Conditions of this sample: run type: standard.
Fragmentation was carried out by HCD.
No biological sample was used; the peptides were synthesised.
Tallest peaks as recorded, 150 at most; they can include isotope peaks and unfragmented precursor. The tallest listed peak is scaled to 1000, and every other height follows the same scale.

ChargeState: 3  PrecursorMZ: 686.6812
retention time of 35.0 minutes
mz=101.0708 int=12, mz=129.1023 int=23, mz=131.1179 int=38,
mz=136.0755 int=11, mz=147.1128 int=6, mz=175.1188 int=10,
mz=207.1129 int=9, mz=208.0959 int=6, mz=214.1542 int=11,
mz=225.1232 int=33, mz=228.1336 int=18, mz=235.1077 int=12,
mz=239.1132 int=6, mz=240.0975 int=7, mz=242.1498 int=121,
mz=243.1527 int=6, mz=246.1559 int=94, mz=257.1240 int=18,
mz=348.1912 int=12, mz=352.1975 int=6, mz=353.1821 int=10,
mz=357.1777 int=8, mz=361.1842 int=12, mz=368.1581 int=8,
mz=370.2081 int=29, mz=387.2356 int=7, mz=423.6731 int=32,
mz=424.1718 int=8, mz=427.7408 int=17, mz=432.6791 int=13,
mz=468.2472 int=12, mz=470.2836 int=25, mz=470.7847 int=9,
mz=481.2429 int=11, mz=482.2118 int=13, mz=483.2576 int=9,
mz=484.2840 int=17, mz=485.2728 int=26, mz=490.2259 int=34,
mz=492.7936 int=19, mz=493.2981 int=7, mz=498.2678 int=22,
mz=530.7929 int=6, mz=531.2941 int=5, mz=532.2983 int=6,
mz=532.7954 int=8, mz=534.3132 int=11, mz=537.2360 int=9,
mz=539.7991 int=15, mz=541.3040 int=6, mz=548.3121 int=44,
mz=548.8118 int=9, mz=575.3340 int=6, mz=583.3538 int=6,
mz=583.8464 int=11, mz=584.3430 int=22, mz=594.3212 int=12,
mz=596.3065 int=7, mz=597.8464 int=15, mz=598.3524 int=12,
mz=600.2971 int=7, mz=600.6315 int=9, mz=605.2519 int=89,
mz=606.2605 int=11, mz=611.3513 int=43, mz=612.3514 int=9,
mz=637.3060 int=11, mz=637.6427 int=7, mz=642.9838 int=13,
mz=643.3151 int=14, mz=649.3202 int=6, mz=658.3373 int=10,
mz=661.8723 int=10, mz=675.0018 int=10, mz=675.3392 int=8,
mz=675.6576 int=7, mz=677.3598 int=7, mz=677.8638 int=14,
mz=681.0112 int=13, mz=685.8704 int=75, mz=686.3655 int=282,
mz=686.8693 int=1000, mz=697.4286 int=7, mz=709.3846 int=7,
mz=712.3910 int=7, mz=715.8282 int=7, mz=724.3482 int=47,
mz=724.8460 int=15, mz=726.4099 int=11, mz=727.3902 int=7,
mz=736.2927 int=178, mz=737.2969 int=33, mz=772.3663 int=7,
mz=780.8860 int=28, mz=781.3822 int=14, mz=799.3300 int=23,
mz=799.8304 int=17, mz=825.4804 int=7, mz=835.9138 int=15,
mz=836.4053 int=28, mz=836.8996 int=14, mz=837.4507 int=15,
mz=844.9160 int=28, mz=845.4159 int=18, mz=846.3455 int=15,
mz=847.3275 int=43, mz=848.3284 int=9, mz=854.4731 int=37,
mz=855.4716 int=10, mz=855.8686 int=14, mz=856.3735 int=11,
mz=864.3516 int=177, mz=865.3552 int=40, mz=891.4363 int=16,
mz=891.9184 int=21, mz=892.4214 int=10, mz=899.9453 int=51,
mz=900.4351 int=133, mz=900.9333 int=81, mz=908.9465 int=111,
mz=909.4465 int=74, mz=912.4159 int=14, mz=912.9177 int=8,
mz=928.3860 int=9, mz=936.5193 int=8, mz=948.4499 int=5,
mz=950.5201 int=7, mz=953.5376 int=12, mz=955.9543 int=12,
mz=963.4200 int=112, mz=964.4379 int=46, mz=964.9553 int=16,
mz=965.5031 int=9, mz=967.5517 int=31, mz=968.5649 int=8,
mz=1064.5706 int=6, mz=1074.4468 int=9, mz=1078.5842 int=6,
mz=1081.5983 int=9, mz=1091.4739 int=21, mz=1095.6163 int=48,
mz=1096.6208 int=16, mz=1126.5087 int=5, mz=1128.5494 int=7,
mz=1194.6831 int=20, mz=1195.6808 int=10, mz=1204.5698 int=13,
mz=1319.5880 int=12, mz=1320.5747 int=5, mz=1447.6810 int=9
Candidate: LQQQIKDLQVQMDEDAR, probability 0.99
Mods: none
Elemental formula: C85H144N26O31S
Mass error: +0.3 ppm
Cleavages seen: 15 of 16
Measured neutral mass: 2057.022 Da
Order taken from the database: L1-Q2
Ions assigned:
imm(Q) 101.07
y1 175.12
a2 214.15
b2-NH3 225.12
internal QV 228.13
b2 242.15
b2 M+1 243.15
y2 246.16
internal QQ 257.12
b3-H2O 352.20
b3-NH3 353.18
internal DLQ 357.18
y3 361.18
b3 370.21
y7-H2O++ 423.67
y7-H2O++ M+1 424.17
b7++ 427.74
y7++ 432.68
b4-NH3 481.24
y8++ 482.21
b8++ 484.28
internal QIKD 485.27
y4 490.23
b4 498.27
y9-H2O++ 537.24
b9-NH3++ 539.80
b9++ 548.31
b9++ M+1 548.81
a5 583.35
b5-NH3 594.32
b10++ 597.85
b10++ M+1 598.35
y5 605.25
y5 M+1 606.26
b5 611.35
b5 M+1 612.35
b11++ 661.87
parent-NH3+++ 681.01
y12-NH3++ 715.83
y12++ 724.35
y12++ M+1 724.85
b12++ 727.39
y6 736.29
y6 M+1 737.30
y13++ 780.89
y13++ M+1 781.38
y14-H2O++ 835.91
y14-NH3++ 836.41
y14-NH3++ M+1 836.90
b7-NH3 837.45
y14++ 844.92
y14++ M+1 845.42
y7-H2O 846.35
y7-NH3 847.33
y7-NH3 M+1 848.33
b7 854.47
b7 M+1 855.47
y7 864.35
y7 M+1 865.36
y15-H2O++ 899.95
y15-NH3++ 900.44
y15-NH3++ M+1 900.93
y15++ 908.95
y15++ M+1 909.45
y8 963.42
b8 967.55
y9-NH3 1074.45
b9-NH3 1078.58
y9 1091.47
b9 1095.62
b9 M+1 1096.62
b10 1194.68
b10 M+1 1195.68
y10 1204.57
y11 1319.59
y12 1447.68